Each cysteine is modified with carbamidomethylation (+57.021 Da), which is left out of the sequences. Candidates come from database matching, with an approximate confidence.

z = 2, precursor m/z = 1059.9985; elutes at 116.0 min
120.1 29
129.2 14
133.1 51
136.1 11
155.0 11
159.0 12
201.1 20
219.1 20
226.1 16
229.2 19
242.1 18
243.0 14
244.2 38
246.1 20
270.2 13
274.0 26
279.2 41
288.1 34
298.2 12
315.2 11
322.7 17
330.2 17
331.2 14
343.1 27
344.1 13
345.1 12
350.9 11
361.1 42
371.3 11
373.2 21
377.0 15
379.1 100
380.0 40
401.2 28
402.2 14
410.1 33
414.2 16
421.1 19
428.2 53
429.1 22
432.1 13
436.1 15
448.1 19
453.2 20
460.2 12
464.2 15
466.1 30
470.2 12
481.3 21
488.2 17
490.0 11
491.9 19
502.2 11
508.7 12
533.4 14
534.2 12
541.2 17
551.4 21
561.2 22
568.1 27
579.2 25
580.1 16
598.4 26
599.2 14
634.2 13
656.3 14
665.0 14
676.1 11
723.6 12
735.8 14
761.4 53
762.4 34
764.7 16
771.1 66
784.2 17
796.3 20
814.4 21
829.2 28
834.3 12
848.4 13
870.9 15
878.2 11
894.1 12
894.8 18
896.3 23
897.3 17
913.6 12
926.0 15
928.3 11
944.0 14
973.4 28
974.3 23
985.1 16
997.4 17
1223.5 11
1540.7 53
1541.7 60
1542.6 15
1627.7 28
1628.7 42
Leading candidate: FACLSPGYYSPDYGIPSPK - possible / FACLSPGYYSPDYGLPSPK - possible
The I/L forms fit the peaks equally well.
Neutral mass: 2117.982 Da
Assignments (top candidate):
136.1	imm. Y
201.1	b2-H2O
219.1	b2
226.1	y2-H2O
244.2	y2
331.2	y3
361.1	b3-H2O
379.1	b3
428.2	y4
464.2	a4
541.2	y5
561.2	b5-H2O
579.2	b5
598.4	y6
761.4	y7
771.1	y14++
814.4	y15++
870.9	y16++
896.3	b8
973.4	y9
1223.5	y11
1540.7	y14
1541.7	y14 isotope
1627.7	y15

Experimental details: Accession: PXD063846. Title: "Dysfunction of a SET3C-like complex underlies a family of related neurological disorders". Sample: Mus musculus. Conditions of this sample: material: cells; treatment: bait: wild-type EGFP-ANKRD11. Protease: trypsin. Fragmentation: HCD. MS2 resolution: low (0.5 m/z tolerance).